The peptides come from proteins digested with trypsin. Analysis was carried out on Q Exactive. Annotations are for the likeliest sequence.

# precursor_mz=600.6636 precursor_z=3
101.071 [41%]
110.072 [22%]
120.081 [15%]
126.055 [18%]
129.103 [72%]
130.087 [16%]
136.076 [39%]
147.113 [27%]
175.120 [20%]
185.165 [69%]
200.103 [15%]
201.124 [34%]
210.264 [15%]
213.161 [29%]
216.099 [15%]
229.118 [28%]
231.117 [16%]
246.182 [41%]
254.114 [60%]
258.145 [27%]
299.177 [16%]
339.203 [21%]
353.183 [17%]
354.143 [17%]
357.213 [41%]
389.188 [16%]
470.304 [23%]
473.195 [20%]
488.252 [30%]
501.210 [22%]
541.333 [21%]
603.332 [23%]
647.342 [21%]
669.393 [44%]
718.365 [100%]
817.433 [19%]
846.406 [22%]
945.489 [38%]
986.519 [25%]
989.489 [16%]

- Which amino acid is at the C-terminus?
  K = lysine.

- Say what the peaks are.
  immonium Q 101.071 | y1-H2O+ 129.103 | y1-NH3+ 130.087 | y1+ 147.113 | y2+ 246.182 | b3-H2O+ 339.203 | b3+ 357.213 | b4+ 470.304 | b5+ 541.333 | y5+ 603.332 | b6+ 669.393 | y6+ 718.365 | y7+ 817.433

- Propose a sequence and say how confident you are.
  KVEIAQVNTVDIEDVK - secure

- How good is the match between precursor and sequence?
  The theoretical value, m/z 600.6632, yields a relative error of +0.7 ppm.

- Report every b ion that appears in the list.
  b3, b4, b5 and b6.

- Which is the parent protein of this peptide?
  Manganese-dependent inorganic pyrophosphatase (ppaC, P37487), residues 213 to 228.